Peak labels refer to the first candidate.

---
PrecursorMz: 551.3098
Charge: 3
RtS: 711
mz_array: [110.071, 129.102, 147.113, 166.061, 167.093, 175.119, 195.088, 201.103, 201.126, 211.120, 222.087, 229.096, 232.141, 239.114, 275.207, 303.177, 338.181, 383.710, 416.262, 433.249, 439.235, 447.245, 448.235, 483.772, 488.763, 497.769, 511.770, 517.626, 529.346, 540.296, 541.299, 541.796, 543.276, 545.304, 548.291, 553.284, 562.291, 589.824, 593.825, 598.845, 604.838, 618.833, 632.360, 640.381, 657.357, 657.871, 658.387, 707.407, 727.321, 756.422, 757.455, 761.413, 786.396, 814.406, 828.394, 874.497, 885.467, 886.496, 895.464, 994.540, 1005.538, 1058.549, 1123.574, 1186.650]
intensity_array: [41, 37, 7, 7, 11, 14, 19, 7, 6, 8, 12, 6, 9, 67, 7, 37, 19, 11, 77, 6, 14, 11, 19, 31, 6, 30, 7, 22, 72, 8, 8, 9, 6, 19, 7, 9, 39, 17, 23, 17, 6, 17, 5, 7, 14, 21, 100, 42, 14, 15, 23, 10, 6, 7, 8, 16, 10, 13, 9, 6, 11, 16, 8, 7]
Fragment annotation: y1 175.12; y2 232.14; y3 303.18; y4 416.26; y5 529.35; y6 658.39; y7 757.46; y8 886.50; y10 1058.55; y11 1186.65; y11++ 593.83; y12++ 657.87; y13++ 707.41; y14+++ 517.63; b2 239.11; b3 338.18; b7++ 383.71; b8 895.46; b8++ 448.24; b9 994.54; b9++ 497.77; b10 1123.57; b10++ 562.29; b11++ 618.83; y6-H2O 640.38; b8-H2O++ 439.24; b9-H2O++ 488.76; b10-H2O++ 553.28; a2 211.12; precursor-H2O+++ 545.30; imm(H) 110.07
First choice: THVKKGDEVEIIAGR [0.99]
Bond coverage: 13 of 14
Protein match: Large ribosomal subunit protein uL24 (rplX, B2UQM2)
Species: Akkermansia muciniphila
Stretches of unproven order: G6-D7

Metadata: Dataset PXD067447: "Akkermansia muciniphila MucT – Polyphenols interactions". The sample analysed here came from Akkermansia muciniphila ATCC BAA-835. Recorded for this sample: strain: MucT (ATCC BAA-835); material: cells; medium: basal medium; treatment: vehicle control; time: 12 h. The protease used was trypsin. The fragmentation method was HCD, and the measurements were made on Orbitrap Exploris 480.